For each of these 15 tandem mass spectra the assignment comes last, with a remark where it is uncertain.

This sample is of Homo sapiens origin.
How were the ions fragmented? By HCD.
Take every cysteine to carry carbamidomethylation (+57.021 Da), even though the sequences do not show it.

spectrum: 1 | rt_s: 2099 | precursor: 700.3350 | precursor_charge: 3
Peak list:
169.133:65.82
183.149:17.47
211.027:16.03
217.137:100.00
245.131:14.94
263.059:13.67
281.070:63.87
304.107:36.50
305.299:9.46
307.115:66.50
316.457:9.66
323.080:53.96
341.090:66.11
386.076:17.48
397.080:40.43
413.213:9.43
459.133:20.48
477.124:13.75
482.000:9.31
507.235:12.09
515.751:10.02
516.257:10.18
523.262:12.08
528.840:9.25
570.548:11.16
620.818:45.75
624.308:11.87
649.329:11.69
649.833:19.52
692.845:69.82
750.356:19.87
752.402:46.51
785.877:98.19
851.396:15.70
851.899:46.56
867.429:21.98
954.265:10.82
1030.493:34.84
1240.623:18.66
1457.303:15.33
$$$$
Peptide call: [+42.0106]-KQVMADSGPIYDQTYAGGR
Assignment confidence: 55%
Also possible: another sequence or form (confidence 45%)
Explained peaks: 523.262 y5, 624.308 y6, 750.356 y14++, 851.396 y16++

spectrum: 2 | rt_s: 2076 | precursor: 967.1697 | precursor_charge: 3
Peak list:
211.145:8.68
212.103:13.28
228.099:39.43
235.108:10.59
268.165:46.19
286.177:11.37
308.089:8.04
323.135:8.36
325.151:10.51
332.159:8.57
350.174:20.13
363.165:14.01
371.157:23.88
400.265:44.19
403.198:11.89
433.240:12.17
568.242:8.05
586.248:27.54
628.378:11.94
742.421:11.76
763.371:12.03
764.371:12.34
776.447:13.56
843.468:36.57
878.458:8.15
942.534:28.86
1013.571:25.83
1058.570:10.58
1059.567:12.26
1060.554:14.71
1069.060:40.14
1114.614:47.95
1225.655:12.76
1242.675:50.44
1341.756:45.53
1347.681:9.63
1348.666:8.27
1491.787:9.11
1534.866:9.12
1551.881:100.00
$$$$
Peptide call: VSVYAQNPSGESQPLVQTAVTNIDRPK via the M+1 peak
Assignment confidence: 80%
Also possible: VSVYAQN[+0.9840]PSGESQPLVQTAVTNIDRPK (confidence 5%); another sequence or form (confidence 15%)
Source protein: Fibronectin (FN1, P02751)
Species: Homo sapiens
Explained peaks (best match): 400.265 y3, 628.378 y5, 742.421 y6, 843.468 y7, 942.534 y8, 1013.571 y9, 1114.614 y10, 1242.675 y11, 1341.756 y12, 1551.881 y14, 776.447 y14++, 1069.060 y20++, 286.177 b3, 1534.866 y14-NH3, 1060.554 y20-NH3++, 1347.681 y25-H2O++, 268.165 b3-H2O, 211.145 PL internal, 212.103 NP internal, 235.108 YA internal, 363.165 YAQ internal, 371.157 PSGE internal, 586.248 PSGESQ internal

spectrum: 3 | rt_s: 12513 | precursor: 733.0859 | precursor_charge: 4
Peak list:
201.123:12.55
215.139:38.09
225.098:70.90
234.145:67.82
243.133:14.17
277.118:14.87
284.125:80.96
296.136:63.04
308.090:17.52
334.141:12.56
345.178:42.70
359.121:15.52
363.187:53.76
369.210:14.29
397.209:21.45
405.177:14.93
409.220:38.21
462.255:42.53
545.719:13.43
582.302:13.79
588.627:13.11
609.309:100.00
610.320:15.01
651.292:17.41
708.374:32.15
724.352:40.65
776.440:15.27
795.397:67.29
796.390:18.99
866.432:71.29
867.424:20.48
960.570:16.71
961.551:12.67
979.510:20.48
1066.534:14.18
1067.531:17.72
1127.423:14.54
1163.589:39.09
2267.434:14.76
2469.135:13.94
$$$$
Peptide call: [+42.0106]-HCIAEVENDEMPADLPSLAADFVESK
Assignment confidence: 90%
Theoretical neutral mass: 2928.3157 Da
Backbone bonds with an ion: 9 of 25
Source protein: Albumin (ALB, P02768)
Species: Homo sapiens
Order not shown by the fragments: H1-L15, D21-F22, S25-K26
Explained peaks: 234.145 y2, 363.187 y3, 462.255 y4, 724.352 y6, 795.397 y7, 866.432 y8, 979.510 y9, 1066.534 y10, 1163.589 y11, 582.302 y11++, 345.178 y3-H2O, 284.125 PAD internal, 334.141 ADF internal, 359.121 END internal, 369.210 PSLA internal, 397.209 PADL internal, 405.177 AADF internal, 1067.531 y10 isotope

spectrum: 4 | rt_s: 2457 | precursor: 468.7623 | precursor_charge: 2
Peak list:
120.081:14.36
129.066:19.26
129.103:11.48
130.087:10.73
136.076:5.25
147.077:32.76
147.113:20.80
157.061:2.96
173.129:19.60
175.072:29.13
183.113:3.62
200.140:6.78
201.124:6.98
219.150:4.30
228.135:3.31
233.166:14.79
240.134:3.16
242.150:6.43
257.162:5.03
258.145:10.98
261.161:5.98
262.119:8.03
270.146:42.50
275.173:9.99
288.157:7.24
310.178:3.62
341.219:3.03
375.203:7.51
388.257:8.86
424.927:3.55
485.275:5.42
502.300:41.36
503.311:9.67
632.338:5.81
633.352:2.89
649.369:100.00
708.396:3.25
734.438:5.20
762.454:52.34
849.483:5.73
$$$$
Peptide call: SSLFNLQK
Assignment confidence: 99%
Theoretical neutral mass: 935.5076 Da
Backbone bonds with an ion: 7 of 7
Source protein: E3 ubiquitin-protein ligase RNF43 (RNF43, Q68DV7)
Species: Homo sapiens
Order not shown by the fragments: none
Explained peaks: 147.113 y1, 275.173 y2, 388.257 y3, 502.300 y4, 649.369 y5, 762.454 y6, 849.483 y7, 175.072 b2, 288.157 b3, 129.103 y1-H2O, 130.087 y1-NH3, 257.162 y2-H2O, 258.145 y2-NH3, 485.275 y4-NH3, 632.338 y5-NH3, 157.061 b2-H2O, 270.146 b3-H2O, 147.077 a2, 173.129 SL-CO internal, 183.113 SL-H2O internal, 200.140 NL-CO internal, 201.124 SL internal, 228.135 NL internal, 233.166 LF-CO internal, 242.150 LQ internal, 261.161 LF internal, 262.119 FN internal, 375.203 LFN internal, 120.081 F immonium

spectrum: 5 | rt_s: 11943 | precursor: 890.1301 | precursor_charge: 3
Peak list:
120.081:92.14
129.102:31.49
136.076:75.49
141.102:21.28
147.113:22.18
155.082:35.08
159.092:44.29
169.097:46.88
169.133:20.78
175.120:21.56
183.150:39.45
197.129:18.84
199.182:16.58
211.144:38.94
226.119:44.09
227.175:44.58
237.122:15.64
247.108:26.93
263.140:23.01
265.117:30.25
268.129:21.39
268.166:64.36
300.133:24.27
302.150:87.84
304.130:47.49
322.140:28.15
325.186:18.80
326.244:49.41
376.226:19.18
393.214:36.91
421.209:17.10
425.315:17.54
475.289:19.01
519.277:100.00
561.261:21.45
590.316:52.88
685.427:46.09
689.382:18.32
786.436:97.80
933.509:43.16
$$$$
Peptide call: YTGVPGLPSTFQYGPAVFPVAPTSSK
Assignment confidence: 90%
Theoretical neutral mass: 2667.3585 Da
Backbone bonds with an ion: 9 of 25
Source protein: Ubiquitin-associated protein 2-like (UBAP2L, Q14157)
Species: Homo sapiens
Order not shown by the fragments: Y1-T2, P5-V17, P22-S25
Explained peaks: 147.113 y1, 519.277 y5, 590.316 y6, 689.382 y7, 786.436 y8, 933.509 y9, 265.117 b2, 322.140 b3, 421.209 b4, 129.102 y1-H2O, 247.108 b2-H2O, 304.130 b3-H2O, 237.122 a2, 393.214 a4, 141.102 PA-CO internal, 155.082 PG internal, 169.097 PA internal, 169.133 VP-CO internal, 183.150 LP-CO internal, 197.129 VP internal, 211.144 LP internal, 226.119 GPA internal, 268.166 PGL internal, 325.186 GPAV internal, 120.081 F immonium, 136.076 Y immonium

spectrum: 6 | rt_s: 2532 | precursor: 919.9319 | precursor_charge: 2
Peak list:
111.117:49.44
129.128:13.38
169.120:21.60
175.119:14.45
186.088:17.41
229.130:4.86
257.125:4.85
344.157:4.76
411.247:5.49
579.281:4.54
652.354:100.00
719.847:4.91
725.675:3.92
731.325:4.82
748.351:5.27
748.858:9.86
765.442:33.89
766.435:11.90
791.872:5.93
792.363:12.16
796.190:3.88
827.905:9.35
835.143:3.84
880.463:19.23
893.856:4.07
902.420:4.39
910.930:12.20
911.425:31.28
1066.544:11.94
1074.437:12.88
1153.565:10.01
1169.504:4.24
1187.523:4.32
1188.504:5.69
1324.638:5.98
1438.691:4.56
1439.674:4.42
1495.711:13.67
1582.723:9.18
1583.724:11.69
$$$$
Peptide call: GGAASGGGGNSWDLPGSHVR
Assignment confidence: 99%
Theoretical neutral mass: 1837.8456 Da
Backbone bonds with an ion: 12 of 19
Source protein: Ribose-5-phosphate isomerase (RPIA, P49247)
Species: Homo sapiens
Order not shown by the fragments: G1-A3, G9-N10, P15-S17, H18-V19
Explained peaks: 175.119 y1, 411.247 y3, 652.354 y6, 765.442 y7, 880.463 y8, 1066.544 y9, 1153.565 y10, 1324.638 y12, 1438.691 y14, 719.847 y14++, 1495.711 y15, 748.351 y15++, 1582.723 y16, 791.872 y16++, 186.088 b3, 257.125 b4, 344.157 b5, 1074.437 b13, 1187.523 b14, 1169.504 b14-H2O, 229.130 a4, 910.930 parent-H2O++, 911.425 parent-NH3++, 1583.724 y16 isotope

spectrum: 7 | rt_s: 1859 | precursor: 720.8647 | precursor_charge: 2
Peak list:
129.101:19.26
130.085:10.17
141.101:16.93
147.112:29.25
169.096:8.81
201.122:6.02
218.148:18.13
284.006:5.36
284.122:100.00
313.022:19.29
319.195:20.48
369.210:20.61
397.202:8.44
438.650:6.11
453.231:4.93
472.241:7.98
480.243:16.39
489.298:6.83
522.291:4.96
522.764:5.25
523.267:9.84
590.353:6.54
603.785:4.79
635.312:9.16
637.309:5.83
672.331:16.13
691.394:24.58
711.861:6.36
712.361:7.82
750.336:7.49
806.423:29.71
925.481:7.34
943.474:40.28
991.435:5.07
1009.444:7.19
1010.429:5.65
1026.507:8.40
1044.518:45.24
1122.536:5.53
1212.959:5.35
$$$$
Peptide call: PADLTHDTTGLTAK
Assignment confidence: 99%
Theoretical neutral mass: 1439.7256 Da
Backbone bonds with an ion: 13 of 13
Source protein: Neudesin (NENF, Q9UMX5)
Species: Homo sapiens
Order not shown by the fragments: none
Explained peaks: 147.112 y1, 218.148 y2, 319.195 y3, 489.298 y5, 590.353 y6, 691.394 y7, 806.423 y8, 943.474 y9, 472.241 y9++, 1044.518 y10, 522.764 y10++, 672.331 y13++, 169.096 b2, 284.122 b3, 397.202 b4, 635.312 b6, 750.336 b7, 1009.444 b10, 1122.536 b11, 129.101 y1-H2O, 130.085 y1-NH3, 201.122 y2-NH3, 1026.507 y10-H2O, 480.243 b5-H2O, 991.435 b10-H2O, 141.101 a2, 369.210 a4, 711.861 parent-H2O++, 712.361 parent-H2O++ isotope

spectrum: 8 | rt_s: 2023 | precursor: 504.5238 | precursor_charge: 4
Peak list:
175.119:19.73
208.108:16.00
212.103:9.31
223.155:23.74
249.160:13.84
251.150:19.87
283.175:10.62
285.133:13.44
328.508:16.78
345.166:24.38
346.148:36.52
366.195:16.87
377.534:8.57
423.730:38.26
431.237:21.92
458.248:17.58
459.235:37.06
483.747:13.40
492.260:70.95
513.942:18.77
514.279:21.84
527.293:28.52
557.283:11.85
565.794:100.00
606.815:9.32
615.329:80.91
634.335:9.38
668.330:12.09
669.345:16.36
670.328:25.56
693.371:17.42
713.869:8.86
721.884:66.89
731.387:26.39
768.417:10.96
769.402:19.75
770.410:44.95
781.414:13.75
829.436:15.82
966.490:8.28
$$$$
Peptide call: QPHLPGGVVFHYRPGPTR
Assignment confidence: 99%
Theoretical neutral mass: 2014.0649 Da
Backbone bonds with an ion: 9 of 17
Source protein: Aggrecan core protein (ACAN, P16112)
Species: Homo sapiens
Order not shown by the fragments: Q1-L4, G7-V8, Y12-R13, P14-T17
Explained peaks: 175.119 y1, 527.293 y5, 423.730 y7++, 492.260 y8++, 328.508 y8+++, 565.794 y9++, 377.534 y9+++, 615.329 y10++, 693.371 y12++, 721.884 y13++, 770.410 y14++, 513.942 y14+++, 829.436 y7-NH3, 966.490 y8-NH3, 483.747 y8-NH3++, 557.283 y9-NH3++, 606.815 y10-NH3++, 208.108 b2-H2O, 345.166 b3-H2O, 346.148 b3-NH3, 458.248 b4-H2O, 459.235 b4-NH3, 669.345 b7-H2O, 670.328 b7-NH3, 768.417 b8-H2O, 769.402 b8-NH3, 212.103 PGG internal, 223.155 HL-CO internal, 251.150 HL internal, 285.133 FH internal, 514.279 y14+++ isotope

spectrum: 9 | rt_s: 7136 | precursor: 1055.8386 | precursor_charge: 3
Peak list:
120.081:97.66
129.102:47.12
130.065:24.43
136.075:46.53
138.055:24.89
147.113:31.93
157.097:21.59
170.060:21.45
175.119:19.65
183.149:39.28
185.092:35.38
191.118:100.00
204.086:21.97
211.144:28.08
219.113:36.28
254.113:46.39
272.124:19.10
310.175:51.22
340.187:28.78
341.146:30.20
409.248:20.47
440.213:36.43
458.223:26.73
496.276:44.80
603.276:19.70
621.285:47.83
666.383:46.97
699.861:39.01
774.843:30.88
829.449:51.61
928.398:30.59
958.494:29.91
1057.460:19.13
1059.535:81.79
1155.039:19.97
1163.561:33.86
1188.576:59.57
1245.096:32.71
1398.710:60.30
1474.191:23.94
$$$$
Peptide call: AFPSSSVYPTKDEENNPLETEYGLSVYK via the M+1 peak
Assignment confidence: 90%
Theoretical neutral mass: 3163.4874 Da
Backbone bonds with an ion: 13 of 27
Source protein: DNA replication licensing factor MCM3 (MCM3, P25205)
Species: Homo sapiens
Order not shown by the fragments: A1-F2, P3-V7, P9-N16, P17-L18, G23-L24
Explained peaks: 147.113 y1, 310.175 y2, 409.248 y3, 496.276 y4, 666.383 y6, 829.449 y7, 958.494 y8, 1059.535 y9, 1188.576 y10, 1398.710 y12, 699.861 y12++, 1163.561 y20++, 1245.096 y21++, 219.113 b2, 129.102 y1-H2O, 1155.039 y20-NH3++, 191.118 a2, 157.097 PS-CO internal, 183.149 PL-CO internal, 185.092 PS internal, 211.144 PL internal, 254.113 PSS-H2O internal, 272.124 PSS internal, 340.187 PLE internal, 458.223 PSSSV internal, 621.285 PSSSVY internal, 120.081 F immonium, 136.075 Y immonium

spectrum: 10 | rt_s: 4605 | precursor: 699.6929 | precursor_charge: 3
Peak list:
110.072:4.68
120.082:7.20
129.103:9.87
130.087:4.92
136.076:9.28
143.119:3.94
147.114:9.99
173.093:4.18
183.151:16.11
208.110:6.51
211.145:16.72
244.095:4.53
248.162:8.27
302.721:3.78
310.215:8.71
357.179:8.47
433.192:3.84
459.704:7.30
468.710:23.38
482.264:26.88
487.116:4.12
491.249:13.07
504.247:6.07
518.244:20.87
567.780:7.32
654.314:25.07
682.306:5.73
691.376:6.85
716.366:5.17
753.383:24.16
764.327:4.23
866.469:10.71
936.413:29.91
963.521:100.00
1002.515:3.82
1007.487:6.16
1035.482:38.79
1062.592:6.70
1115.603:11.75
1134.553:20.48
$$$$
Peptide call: [+42.0106]-RNKCYTAVVPLVYGGETK
Assignment confidence: 90%
Theoretical neutral mass: 2096.0725 Da
Backbone bonds with an ion: 8 of 17
Source protein: Immunoglobulin J chain (JCHAIN, P01591)
Species: Homo sapiens
Order not shown by the fragments: R1-V8, G14-E16
Explained peaks: 147.114 y1, 248.162 y2, 491.249 y5, 654.314 y6, 753.383 y7, 866.469 y8, 963.521 y9, 482.264 y9++, 1062.592 y10, 129.103 y1-H2O, 130.087 y1-NH3, 173.093 TA internal, 183.151 PL-CO internal, 211.145 PL internal, 244.095 GGE internal, 310.215 VPL internal, 136.076 Y immonium

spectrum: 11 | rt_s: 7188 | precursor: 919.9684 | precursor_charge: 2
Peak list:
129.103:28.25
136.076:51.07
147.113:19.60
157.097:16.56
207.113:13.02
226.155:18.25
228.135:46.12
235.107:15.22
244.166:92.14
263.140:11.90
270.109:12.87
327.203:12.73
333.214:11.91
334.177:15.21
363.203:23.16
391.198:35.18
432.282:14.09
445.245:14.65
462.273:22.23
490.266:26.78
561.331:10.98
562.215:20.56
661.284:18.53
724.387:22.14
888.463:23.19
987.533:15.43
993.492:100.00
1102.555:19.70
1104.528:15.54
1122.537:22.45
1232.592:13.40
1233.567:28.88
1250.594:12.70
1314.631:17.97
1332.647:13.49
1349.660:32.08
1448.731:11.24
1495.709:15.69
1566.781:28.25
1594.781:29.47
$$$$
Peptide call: GVAYVVQEPGDYEVSVK
Assignment confidence: 99%
Theoretical neutral mass: 1837.9098 Da
Backbone bonds with an ion: 11 of 16
Source protein: Filamin-A (FLNA, P21333)
Species: Homo sapiens
Order not shown by the fragments: G1-V2, P9-D11, Y12-E13, S15-V16
Explained peaks: 147.113 y1, 333.214 y3, 432.282 y4, 724.387 y6, 993.492 y9, 1122.537 y10, 1250.594 y11, 1349.660 y12, 1448.731 y13, 157.097 b2, 228.135 b3, 391.198 b4, 490.266 b5, 1104.528 y10-H2O, 1232.592 y11-H2O, 1233.567 y11-NH3, 129.103 a2, 363.203 a4, 462.273 a5, 207.113 AY-CO internal, 235.107 AY internal, 263.140 YV internal, 270.109 PGD internal, 327.203 VVQ internal, 334.177 VAY internal, 562.215 PGDYE internal, 661.284 PGDYEV internal, 136.076 Y immonium

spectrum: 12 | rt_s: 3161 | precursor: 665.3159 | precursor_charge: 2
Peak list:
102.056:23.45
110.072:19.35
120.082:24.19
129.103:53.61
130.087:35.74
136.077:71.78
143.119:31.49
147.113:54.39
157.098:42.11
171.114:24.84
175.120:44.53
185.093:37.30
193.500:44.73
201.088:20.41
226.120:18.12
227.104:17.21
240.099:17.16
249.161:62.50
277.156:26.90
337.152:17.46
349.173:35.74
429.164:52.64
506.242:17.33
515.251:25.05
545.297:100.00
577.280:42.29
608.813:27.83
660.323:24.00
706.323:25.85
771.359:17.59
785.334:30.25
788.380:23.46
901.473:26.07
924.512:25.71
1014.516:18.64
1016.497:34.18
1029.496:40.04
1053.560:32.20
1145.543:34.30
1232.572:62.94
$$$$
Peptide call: PSEDIQDPVSDK
Assignment confidence: 99%
Theoretical neutral mass: 1328.6096 Da
Backbone bonds with an ion: 9 of 11
Source protein: Phospholipase D1 (PLD1, Q13393)
Species: Homo sapiens
Order not shown by the fragments: P8-V9, S10-D11
Explained peaks: 147.113 y1, 349.173 y3, 545.297 y5, 660.323 y6, 788.380 y7, 901.473 y8, 1016.497 y9, 1145.543 y10, 1232.572 y11, 185.093 b2, 429.164 b4, 785.334 b7, 129.103 y1-H2O, 130.087 y1-NH3, 771.359 y7-NH3, 157.098 a2, 102.056 E immonium

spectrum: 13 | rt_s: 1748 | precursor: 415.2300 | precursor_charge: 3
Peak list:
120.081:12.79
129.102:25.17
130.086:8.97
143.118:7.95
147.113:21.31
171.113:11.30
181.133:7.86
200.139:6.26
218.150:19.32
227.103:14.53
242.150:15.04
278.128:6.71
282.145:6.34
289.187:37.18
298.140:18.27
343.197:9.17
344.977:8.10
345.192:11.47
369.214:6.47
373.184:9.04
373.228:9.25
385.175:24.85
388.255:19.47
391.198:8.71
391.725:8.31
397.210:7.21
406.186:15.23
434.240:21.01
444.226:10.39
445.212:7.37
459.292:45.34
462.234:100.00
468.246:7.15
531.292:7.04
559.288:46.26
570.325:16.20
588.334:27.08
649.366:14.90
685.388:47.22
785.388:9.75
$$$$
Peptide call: KFDAPPEAVAAK
Assignment confidence: 99%
Theoretical neutral mass: 1242.6608 Da
Backbone bonds with an ion: 9 of 11
Source protein: Secretoglobin family 1D member 2 (SCGB1D2, O95969)
Species: Homo sapiens
Order not shown by the fragments: K1-D3
Explained peaks: 147.113 y1, 218.150 y2, 289.187 y3, 388.255 y4, 459.292 y5, 588.334 y6, 685.388 y7, 343.197 y7++, 391.725 y8++, 391.198 b3, 462.234 b4, 559.288 b5, 785.388 b7, 129.102 y1-H2O, 130.086 y1-NH3, 200.139 y2-H2O, 570.325 y6-H2O, 373.184 b3-H2O, 444.226 b4-H2O, 445.212 b4-NH3, 434.240 a4, 531.292 a5, 143.118 AV-CO internal, 171.113 AV internal, 227.103 PE internal, 242.150 AVA internal, 298.140 PEA internal, 397.210 PEAV internal, 468.246 PEAVA internal, 120.081 F immonium

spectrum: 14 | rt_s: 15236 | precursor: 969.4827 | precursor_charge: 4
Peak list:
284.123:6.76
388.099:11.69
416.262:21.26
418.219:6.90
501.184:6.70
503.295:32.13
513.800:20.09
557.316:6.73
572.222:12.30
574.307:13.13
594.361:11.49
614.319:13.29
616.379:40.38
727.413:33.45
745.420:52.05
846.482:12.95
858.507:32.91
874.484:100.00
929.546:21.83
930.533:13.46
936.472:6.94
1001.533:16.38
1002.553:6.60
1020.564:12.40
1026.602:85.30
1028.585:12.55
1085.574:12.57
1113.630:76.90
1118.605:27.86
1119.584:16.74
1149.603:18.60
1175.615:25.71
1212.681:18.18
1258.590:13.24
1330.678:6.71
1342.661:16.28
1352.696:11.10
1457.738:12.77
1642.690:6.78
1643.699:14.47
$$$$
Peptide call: LSRQELFPFGPGQGDLELEDGDDFVSPALELSGALR
Assignment confidence: 90%
Theoretical neutral mass: 3873.9061 Da
Backbone bonds with an ion: 17 of 35
Source protein: Nidogen-1 (NID1, P14543)
Species: Homo sapiens
Order not shown by the fragments: L1-E5, P8-F9, P11-Q13, G14-E17, L18-D23, G33-R36
Explained peaks: 416.262 y4, 503.295 y5, 616.379 y6, 745.420 y7, 858.507 y8, 929.546 y9, 1026.602 y10, 513.800 y10++, 1113.630 y11, 557.316 y11++, 1212.681 y12, 614.319 b5, 727.413 b6, 874.484 b7, 1118.605 b9, 1175.615 b10, 1457.738 b13, 936.472 b17++, 1258.590 b23++, 846.482 a7

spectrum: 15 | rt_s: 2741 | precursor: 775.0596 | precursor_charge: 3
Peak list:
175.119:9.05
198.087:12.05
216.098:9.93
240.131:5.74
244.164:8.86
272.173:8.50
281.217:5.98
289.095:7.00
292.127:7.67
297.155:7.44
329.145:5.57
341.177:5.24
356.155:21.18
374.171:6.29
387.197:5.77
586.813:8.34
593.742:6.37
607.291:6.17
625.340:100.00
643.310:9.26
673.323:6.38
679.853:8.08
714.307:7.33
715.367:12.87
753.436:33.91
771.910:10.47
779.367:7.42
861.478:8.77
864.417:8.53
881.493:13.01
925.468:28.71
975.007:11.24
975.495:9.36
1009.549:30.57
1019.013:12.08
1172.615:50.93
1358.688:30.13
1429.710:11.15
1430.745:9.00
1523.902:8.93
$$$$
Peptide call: [+42.0106]-SQSVSSYLAWYQQKPGQAPR
Assignment confidence: 90%
Theoretical neutral mass: 2322.1393 Da
Backbone bonds with an ion: 10 of 19
Order not shown by the fragments: S1-Y7, P15-A18
Explained peaks: 175.119 y1, 272.173 y2, 625.340 y6, 753.436 y7, 881.493 y8, 1009.549 y9, 1172.615 y10, 586.813 y10++, 1358.688 y11, 679.853 y11++, 1429.710 y12, 715.367 y12++, 771.910 y13++, 198.087 QS-H2O internal, 216.098 QS internal, 292.127 YQ internal, 297.155 QAP internal